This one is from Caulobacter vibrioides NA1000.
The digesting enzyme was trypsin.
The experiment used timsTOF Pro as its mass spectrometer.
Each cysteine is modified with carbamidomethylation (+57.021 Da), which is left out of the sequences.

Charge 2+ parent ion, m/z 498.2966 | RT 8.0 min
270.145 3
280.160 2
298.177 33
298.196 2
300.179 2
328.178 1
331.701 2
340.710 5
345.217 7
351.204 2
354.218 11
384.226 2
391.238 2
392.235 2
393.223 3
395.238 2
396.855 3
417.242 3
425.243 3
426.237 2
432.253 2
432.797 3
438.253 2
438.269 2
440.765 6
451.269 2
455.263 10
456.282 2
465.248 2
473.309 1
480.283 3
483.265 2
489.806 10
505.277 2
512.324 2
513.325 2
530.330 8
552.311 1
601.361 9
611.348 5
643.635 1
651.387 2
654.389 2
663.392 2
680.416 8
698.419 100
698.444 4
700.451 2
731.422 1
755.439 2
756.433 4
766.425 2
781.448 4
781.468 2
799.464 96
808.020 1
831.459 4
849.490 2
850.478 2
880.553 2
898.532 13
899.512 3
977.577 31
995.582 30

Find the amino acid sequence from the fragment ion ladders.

The 2+ precursor ion, m/z 498.2966, has neutral mass 994.579 Da.

With water plus a proton (19.018) as the starting point, the y ladder from the C-terminus reads:
y? 345.217: +326.199 = a gap, left open
y? 473.309: +128.092 = K
y? 530.330: +57.021 = G
y? 601.361: +71.031 = A
y? 698.419: +97.058 = P
y? 799.464: +101.045 = T
y? 898.532: +99.068 = V
MH+ - last y ion: 97.05 = P

b series (read from the N-terminus; start 1.007, a proton):
b? 298.177: +297.170 = a gap, left open
b? 651.387: +353.210 = a gap, left open
b? 849.490: +198.103 = tentatively P + T, order unknown
Beyond the last b ion, up to the whole peptide (MH+, less water): 128.09 = K

Putting the steps together: PVTPAGK(198.103 Da)K. This is not a full sequence.

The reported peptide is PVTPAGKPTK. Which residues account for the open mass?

198.103 Da is PT, whose residues add up to 198.100.
Total: 994.581 Da calculated, 994.579 Da from the precursor.

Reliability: firm
Annotation: y7 (698.419) | y8 (799.464) | b3 (298.177) | y9 (898.532) | y6 (601.361) | y7-18 (680.416) | y5 (530.330) | y3 (345.217) | y9-18^2 (440.765) | y7-18^2 (340.710) | b9-18 (831.459) | y8-18 (781.448) | TPA internal (270.145) | b9^2 (425.243) | GKPT internal (384.226) | y8-18^2 (391.238) | b6-18 (505.277) | b9 (849.490) | PAGKP internal (451.269) | b3-18 (280.160) | y4-17 (456.282) | y5-18 (512.324) | b7 (651.387) | y4 (473.309) | PAGKPT internal (552.311) | b8-17 (731.422)